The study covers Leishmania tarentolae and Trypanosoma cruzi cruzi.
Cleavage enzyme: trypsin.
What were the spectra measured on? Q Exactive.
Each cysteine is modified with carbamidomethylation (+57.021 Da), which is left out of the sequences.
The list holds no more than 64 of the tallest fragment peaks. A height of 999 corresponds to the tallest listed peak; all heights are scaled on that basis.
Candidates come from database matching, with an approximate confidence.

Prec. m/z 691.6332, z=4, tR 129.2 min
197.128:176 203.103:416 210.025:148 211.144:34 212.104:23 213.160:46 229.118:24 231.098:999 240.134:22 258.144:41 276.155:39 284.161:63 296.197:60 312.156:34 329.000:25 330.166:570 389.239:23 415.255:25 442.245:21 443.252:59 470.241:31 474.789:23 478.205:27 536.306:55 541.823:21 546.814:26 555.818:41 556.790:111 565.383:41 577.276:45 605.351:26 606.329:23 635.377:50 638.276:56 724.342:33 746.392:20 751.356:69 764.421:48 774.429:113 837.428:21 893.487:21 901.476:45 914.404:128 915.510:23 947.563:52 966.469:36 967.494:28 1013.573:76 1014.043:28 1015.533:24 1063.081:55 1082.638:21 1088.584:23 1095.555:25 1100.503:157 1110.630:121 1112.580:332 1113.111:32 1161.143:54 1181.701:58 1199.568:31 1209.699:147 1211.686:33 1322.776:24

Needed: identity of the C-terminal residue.
The residue is lysine (K).

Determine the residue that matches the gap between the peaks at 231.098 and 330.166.
A residue mass of 99.068, that of valine (V), matches the observed gap of 99.068.

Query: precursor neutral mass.
2762.504 Da, the result of (m/z minus 1.00728) times 4.

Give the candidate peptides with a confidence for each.
TEVLPVVIRPPTSYVPNHEVFLEK
Estimated confidence: 0.99

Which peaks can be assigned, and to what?
| m/z | ion |
|---|---|
| 276.16 | y(2) |
| 389.24 | y(3) |
| 536.31 | y(4) |
| 635.38 | y(5) |
| 764.42 | y(6) |
| 901.48 | y(7) |
| 1015.53 | y(8) |
| 1112.58 | y(9) |
| 556.79 | y(9)++ |
| 606.33 | y(10)++ |
| 1063.08 | y(18)++ |
| 1161.14 | y(20)++ |
| 774.43 | y(20)+++ |
| 231.10 | b(2) |
| 330.17 | b(3) |
| 443.25 | b(4) |
| 258.14 | y(2)-H2O |
| 442.25 | y(7)-H2O++ |
| 1095.56 | y(9)-NH3 |
| 312.16 | b(3)-H2O |
| 203.10 | a(2) |
| 415.26 | a(4) |
| 197.13 | int. PV |
| 211.14 | int. LP |
| 212.10 | int. PN |
| 213.16 | int. VL |
| 229.12 | int. EV |
| 296.20 | int. PVV |
| 478.21 | int. PNHE |
| 565.38 | int. PVVIR |
| 577.28 | int. PNHEV |
| 724.34 | int. PNHEVF |

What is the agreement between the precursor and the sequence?
The error is +1.1 ppm relative to the theoretical m/z of 691.6325.